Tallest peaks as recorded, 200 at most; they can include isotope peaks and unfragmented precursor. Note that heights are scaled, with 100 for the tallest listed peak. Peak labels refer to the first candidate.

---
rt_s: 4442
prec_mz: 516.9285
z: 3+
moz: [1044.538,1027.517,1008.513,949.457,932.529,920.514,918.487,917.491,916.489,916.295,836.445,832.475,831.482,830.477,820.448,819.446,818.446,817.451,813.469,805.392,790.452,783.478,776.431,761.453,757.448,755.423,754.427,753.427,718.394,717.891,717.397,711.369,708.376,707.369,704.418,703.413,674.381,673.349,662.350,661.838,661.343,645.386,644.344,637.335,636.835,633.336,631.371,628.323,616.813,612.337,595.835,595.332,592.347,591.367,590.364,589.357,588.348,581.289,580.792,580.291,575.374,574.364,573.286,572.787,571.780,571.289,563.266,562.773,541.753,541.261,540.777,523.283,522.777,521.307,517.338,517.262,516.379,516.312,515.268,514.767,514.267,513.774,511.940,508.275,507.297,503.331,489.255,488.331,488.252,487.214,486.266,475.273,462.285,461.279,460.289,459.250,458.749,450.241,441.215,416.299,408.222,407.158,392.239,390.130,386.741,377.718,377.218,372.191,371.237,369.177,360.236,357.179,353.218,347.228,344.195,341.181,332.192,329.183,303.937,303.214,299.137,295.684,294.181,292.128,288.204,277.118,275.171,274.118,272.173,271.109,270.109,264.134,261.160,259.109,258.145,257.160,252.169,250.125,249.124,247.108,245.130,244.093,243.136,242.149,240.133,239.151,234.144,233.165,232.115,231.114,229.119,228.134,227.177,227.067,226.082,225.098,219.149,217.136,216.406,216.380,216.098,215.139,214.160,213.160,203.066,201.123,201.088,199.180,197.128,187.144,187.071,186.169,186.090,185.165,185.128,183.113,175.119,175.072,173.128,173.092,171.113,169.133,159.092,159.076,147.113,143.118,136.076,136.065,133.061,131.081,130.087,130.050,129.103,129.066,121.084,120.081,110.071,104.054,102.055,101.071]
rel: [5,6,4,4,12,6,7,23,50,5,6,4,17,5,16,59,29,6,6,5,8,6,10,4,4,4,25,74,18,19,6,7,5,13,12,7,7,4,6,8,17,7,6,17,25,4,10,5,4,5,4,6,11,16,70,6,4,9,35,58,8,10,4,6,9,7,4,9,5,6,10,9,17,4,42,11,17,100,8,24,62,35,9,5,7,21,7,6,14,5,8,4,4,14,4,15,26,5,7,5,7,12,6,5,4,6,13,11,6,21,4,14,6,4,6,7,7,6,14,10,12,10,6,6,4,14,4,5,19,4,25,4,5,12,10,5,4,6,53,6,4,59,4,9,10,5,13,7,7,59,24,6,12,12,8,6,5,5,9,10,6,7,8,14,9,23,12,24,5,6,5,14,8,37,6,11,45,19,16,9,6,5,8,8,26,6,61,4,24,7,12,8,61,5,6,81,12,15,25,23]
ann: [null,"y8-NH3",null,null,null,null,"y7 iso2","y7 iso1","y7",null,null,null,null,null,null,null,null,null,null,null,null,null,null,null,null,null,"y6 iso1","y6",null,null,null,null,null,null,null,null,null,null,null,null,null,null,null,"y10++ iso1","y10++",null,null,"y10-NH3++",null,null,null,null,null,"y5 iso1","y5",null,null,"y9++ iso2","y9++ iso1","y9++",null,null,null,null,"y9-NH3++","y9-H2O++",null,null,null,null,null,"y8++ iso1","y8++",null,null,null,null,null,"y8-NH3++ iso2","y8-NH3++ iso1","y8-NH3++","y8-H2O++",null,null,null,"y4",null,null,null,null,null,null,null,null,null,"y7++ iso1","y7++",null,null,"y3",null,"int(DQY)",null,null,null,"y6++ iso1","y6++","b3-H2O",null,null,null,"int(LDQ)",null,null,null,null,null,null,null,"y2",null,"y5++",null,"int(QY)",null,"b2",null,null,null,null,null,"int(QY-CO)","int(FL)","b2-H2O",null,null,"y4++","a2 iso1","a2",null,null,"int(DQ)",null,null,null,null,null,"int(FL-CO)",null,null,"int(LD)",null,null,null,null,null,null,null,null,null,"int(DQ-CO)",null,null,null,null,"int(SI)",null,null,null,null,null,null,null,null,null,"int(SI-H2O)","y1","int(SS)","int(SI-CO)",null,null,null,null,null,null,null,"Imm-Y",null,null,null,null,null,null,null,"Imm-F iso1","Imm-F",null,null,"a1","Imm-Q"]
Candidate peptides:
1) EFLDQYYSSIKR | very strong, 99%
Modified residues: none
Molecular formula: C71H105N17O22
Theoretical neutral mass: 1547.7620 Da
Error: +1.1 ppm
Bonds covered: 10 of 11
Neutral mass: 1547.764 Da
Order taken from the database: E1-F2

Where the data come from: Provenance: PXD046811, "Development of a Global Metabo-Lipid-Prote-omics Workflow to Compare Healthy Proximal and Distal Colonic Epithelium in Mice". In terms of species, the sample is from Mus musculus. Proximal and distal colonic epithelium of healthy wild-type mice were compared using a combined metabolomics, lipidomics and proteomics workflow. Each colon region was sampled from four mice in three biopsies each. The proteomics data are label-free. Sample conditions: genotype: wild type; health: healthy. The protease used was trypsin. Precursors were fragmented using HCD; instrument: Q Exactive HF-X.